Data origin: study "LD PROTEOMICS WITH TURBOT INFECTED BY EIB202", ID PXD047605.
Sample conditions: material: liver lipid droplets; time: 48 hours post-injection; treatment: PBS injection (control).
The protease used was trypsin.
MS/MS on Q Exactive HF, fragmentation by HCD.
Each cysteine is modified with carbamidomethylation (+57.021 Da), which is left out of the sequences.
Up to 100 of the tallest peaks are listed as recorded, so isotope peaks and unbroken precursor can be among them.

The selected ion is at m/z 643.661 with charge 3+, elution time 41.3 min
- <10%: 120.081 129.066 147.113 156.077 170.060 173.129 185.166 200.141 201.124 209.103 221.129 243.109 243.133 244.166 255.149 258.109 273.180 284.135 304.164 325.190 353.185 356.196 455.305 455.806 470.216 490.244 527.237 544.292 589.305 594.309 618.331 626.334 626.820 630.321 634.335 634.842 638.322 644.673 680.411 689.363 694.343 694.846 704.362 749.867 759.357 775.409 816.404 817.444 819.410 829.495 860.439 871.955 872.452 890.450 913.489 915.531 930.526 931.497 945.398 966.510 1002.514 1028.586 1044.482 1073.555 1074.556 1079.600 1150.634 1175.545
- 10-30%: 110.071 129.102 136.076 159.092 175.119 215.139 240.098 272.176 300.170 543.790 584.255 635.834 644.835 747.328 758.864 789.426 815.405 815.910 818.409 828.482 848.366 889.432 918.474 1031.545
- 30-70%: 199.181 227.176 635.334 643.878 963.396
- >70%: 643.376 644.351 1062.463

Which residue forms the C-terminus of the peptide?
Arginine (R).

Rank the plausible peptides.
WLIEQDAALAEAGKEER
Confidence: secure

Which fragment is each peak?
159.092 -> imm(W) | 175.119 -> y1 | 272.176 -> a2 | 273.180 -> a2 M+1 | 300.170 -> b2 | 304.164 -> y2 | 618.331 -> y5 | 630.321 -> y12^2 | 689.363 -> y6 | 694.343 -> y13^2 | 694.846 -> y13^2 M+1 | 749.867 -> y14-H2O^2 | 758.864 -> y14^2 | 815.405 -> y15^2 | 815.910 -> y15^2 M+1 | 816.404 -> y15^2 M+2 | 818.409 -> y7 | 819.410 -> y7 M+1 | 871.955 -> y16^2 | 872.452 -> y16^2 M+1 | 889.432 -> y8 | 1002.514 -> y9 | 1073.555 -> y10 | 1074.556 -> y10 M+1

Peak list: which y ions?
y1, y2, y5, y6, y7, y8, y9, y10, y12, y13, y14, y15 and y16.